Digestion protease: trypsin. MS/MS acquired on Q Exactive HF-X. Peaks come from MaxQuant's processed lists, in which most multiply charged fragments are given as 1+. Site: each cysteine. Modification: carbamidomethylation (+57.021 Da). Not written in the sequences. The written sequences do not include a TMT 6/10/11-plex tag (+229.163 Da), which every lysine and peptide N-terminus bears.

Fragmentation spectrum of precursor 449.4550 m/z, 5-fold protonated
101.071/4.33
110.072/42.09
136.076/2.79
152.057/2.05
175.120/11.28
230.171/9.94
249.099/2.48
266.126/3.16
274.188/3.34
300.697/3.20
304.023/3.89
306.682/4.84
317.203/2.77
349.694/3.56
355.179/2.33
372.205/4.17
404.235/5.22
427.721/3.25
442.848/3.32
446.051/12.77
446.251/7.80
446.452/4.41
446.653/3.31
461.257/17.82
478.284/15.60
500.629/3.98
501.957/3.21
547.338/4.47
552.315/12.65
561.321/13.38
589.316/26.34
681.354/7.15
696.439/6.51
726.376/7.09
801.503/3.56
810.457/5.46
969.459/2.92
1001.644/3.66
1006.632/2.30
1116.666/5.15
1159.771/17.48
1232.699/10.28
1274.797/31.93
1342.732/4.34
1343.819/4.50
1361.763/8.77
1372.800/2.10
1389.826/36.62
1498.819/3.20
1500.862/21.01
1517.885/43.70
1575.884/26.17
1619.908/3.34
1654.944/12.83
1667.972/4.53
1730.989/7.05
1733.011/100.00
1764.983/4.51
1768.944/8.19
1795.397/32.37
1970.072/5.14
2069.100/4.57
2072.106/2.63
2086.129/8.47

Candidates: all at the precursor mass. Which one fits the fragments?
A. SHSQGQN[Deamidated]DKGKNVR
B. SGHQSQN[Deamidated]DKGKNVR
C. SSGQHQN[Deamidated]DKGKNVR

The answer is C. Compare the matched b and y ions: 12 for A, 12 for B and 16 for C.

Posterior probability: 99%
Ions assigned: Imm-Q = 101.071 | Imm-H = 110.072 | y1 = 175.120 | tag ion = 230.171 | int(QH) = 266.126 | y2 = 274.188 | b1 = 317.203 | b5-17(2+) = 355.179 | b2 = 404.235 | b6(2+) = 427.721 | precursor-17(5+) = 446.051 | precursor-17(5+) iso1 = 446.251 | precursor-17(5+) iso2 = 446.452 | precursor-17(5+) iso3 = 446.653 | b3 = 461.257 | y10(3+) = 552.315 | a4 = 561.321 | b4 = 589.316 | b5 = 726.376 | b7 = 969.459 | y6 = 1159.771 | y7 = 1274.797 | y8-17 = 1372.800 | y8 = 1389.826 | y9-17 = 1500.862 | y9 = 1517.885 | y10 = 1654.944 | y11-18 = 1764.983 | b12 = 1970.072